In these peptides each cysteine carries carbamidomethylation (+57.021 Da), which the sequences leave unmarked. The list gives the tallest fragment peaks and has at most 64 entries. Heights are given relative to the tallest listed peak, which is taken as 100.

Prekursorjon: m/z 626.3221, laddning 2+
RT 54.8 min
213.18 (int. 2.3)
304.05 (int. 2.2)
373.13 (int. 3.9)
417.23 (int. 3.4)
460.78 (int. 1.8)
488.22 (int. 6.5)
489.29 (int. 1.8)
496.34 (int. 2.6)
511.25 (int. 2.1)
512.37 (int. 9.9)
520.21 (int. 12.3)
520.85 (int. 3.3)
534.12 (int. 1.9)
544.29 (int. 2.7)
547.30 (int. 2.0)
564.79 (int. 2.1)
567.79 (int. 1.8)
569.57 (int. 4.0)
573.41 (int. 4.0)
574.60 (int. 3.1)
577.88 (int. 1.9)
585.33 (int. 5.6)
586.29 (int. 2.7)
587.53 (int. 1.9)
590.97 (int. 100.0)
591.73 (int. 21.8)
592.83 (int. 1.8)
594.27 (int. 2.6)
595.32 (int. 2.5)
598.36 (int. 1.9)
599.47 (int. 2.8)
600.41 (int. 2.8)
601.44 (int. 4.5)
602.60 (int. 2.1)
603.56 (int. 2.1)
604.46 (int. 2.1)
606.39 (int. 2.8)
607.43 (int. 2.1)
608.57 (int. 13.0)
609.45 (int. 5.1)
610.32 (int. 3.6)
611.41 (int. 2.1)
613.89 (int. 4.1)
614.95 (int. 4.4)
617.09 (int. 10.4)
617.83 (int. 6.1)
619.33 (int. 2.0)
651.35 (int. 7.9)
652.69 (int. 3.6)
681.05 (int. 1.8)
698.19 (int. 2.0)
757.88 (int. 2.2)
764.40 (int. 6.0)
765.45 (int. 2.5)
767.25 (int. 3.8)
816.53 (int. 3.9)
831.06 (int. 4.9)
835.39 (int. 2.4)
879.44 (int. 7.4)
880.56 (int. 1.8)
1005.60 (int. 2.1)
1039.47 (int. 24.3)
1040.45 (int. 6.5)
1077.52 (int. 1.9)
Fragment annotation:
  213.18 b(2)
  304.05 y(2)
  373.13 b(3)
  417.23 y(3)
  520.21 y(8)++
  617.09 precursor-H2O++
  651.35 y(5)
  835.39 b(7)
  879.44 y(7)
  880.56 y(7) isotope
  1039.47 y(8)
  1040.45 y(8) isotope
  1077.52 b(9)
Candidate: LVCDLYALER
Match probability: 99%
Calculated mass: 1250.6329 Da; Error: -2.6 ppm; Bonds covered: 6 of 9; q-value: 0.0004; Observed mass: 1250.630 Da; Order taken from the database: L1-V2, D4-L5, Y6-A7

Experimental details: Proteins were cut into peptides with trypsin. Precursors were fragmented using CID. Fragments were measured at unit resolution, so match them within 0.5 m/z.